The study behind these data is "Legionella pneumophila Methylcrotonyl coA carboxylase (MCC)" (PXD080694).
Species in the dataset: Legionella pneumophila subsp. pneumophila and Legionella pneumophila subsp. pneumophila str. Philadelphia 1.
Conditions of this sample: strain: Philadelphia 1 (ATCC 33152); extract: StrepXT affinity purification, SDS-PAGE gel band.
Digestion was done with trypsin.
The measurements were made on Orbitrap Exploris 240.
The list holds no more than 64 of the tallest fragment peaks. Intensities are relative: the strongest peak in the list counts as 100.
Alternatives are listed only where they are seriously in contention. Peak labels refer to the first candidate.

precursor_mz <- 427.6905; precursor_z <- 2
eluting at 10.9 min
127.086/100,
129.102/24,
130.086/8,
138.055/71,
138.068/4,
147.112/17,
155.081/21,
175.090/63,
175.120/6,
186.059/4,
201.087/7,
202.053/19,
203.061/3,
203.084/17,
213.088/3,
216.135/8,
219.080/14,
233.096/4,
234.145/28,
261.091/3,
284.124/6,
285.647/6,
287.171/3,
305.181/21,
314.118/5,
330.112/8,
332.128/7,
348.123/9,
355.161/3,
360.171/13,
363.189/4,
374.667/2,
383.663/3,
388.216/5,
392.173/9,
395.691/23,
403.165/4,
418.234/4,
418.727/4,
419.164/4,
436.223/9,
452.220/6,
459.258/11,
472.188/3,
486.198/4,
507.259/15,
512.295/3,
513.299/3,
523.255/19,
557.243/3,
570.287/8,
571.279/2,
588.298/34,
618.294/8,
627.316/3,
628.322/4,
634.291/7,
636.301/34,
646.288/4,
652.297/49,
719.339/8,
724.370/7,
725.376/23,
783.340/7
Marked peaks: 129.102 -> y_1-18 | 130.086 -> y_1-17 | 147.112 -> y_1 | 155.081 -> b_2-64 | 216.135 -> y_2-18 | 219.080 -> b_2 | 234.145 -> y_2 | 284.124 -> b_3-64 | 287.171 -> y_3-18 | 305.181 -> y_3 | 314.118 -> int(EAM-18) | 330.112 -> b_3-18 | 332.128 -> int(EAM) | 348.123 -> b_3 | 355.161 -> b_4-64 | 360.171 -> y_7-64^2 | 383.663 -> y_7-17^2 | 392.173 -> y_7^2 | 395.691 -> p-64^2 | 403.165 -> int(EAMA) | 419.164 -> b_4 | 436.223 -> y_4 | 507.259 -> y_5 | 618.294 -> y_6-18 | 636.301 -> y_6 | 719.339 -> y_7-64 | 783.340 -> y_7
Sequence: AM[+15.9949]EAMASK
Confidence: likely
Could also be: AMEAM[+15.9949]ASK - unlikely
Localization is not certain.
Protein match: Biotin carboxylase (lpg1829, Q5ZUG9)
Protein positions: 132-139